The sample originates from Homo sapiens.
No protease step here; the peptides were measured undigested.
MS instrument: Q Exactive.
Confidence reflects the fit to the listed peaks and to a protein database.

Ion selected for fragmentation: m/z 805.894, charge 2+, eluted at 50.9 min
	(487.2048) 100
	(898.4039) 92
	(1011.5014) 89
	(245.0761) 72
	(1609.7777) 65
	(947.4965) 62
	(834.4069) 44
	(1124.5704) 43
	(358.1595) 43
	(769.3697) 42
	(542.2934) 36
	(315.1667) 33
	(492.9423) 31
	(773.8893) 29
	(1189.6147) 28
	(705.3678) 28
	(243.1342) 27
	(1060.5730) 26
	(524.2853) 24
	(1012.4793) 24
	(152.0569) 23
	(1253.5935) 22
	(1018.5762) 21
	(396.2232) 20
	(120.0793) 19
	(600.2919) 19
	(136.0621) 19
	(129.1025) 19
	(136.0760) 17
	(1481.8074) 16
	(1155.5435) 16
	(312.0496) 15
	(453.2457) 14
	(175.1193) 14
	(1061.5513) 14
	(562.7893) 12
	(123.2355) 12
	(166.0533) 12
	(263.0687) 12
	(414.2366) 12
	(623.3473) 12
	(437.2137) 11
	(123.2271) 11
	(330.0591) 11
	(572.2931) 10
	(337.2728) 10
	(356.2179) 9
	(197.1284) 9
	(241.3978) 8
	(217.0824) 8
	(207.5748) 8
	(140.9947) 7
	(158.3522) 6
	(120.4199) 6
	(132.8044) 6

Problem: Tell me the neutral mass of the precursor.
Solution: M = (m/z − 1.00728) × 2 = 1609.773 Da.

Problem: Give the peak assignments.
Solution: immonium F = 120.0793, y1 = 175.1193, a2 = 217.0824, int EL = 243.1342, b2 = 245.0761, int LEI = 356.2179, b3 = 358.1595, y3 = 437.2137, b4 = 487.2048, y9 2+ = 562.7893, a5 = 572.2931, b5 = 600.2919, y6-CH4SO = 705.3678, y6 = 769.3697, precursor-CH4SO 2+ = 773.8893, y7-CH4SO = 834.4069, y7 = 898.4039, y8-CH4SO = 947.4965, y8 = 1011.5014, y9-CH4SO = 1060.5730, y9 = 1124.5704, y10-CH4SO = 1189.6147

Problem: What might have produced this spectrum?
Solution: DELEIIEGM[+15.9949]KFDR (very strong, 99%)

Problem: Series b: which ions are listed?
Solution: b2, b3, b4 and b5.

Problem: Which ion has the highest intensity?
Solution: Ion: b4. m/z: 487.2048. Corresponds to the first 4 residues (DELE), charge 1+.